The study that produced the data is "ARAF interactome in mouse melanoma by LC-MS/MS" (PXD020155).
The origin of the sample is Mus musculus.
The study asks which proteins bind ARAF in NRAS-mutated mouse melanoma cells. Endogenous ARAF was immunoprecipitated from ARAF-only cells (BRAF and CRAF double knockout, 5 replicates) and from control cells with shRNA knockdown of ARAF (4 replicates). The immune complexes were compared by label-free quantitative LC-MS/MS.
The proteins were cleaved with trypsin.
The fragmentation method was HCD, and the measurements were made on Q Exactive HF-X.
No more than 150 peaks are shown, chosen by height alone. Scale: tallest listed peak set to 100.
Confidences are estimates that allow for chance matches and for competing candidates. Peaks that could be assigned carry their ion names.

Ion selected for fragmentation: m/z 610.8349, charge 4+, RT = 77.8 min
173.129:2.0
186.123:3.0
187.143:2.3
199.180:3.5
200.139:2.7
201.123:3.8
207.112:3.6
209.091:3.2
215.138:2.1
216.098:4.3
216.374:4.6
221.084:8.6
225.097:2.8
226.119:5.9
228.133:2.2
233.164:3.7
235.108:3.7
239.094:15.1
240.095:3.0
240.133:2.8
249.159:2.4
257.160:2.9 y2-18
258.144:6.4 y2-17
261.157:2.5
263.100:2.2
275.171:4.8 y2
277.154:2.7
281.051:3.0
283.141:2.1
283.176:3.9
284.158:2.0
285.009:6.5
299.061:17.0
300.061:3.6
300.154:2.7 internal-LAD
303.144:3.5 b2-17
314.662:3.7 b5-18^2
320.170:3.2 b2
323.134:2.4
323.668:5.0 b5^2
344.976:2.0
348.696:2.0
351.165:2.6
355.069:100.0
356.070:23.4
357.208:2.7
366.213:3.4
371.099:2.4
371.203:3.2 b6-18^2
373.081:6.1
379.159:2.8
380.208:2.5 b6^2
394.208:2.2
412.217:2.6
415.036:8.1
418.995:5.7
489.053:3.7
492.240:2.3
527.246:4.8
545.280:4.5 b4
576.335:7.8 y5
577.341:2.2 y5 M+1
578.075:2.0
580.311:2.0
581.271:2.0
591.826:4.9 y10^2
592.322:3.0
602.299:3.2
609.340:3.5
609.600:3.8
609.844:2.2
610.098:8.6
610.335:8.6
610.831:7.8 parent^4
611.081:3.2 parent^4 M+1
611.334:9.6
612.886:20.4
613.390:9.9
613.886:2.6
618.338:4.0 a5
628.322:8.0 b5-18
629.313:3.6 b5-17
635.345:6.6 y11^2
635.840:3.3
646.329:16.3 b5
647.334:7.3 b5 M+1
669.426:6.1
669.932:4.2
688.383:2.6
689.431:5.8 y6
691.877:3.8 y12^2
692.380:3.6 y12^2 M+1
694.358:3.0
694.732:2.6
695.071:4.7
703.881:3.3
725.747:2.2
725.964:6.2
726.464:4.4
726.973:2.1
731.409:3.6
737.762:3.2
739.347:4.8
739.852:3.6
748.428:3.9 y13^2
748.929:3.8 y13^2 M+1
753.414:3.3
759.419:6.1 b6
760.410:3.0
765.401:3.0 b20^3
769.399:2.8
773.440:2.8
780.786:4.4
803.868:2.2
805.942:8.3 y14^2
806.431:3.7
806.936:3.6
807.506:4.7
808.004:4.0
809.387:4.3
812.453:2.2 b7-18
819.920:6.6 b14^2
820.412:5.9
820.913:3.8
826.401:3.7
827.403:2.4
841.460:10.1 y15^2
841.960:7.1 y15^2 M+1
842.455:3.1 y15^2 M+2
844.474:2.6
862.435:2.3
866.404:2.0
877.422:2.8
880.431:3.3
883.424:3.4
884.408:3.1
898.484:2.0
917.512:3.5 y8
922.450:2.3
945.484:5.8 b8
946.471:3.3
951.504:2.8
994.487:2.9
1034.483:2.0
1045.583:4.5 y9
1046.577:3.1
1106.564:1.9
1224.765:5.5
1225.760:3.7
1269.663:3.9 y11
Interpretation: YRPQTLADLISHQDILSTIQK
Estimated confidence: secure, 99%
Mods: none
Molecular formula: C108H178N30O34
Matched intensity: 26%
Bond coverage: 16 of 20
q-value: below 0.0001
Source protein: Replication factor C subunit 5 (Rfc5, Q9D0F6)
Position in protein: 25-45
Organism: Mus musculus
Observed mass: 2439.310 Da
Order not fixed by the main ion series: Y1-R2, P3-Q4, S17-I19
Likely interfering peptide: SGAYLIPLLERLDLKK [z=3] - 216.098: b3 | 379.159: b4 | 492.240: b5 | 1224.765: y10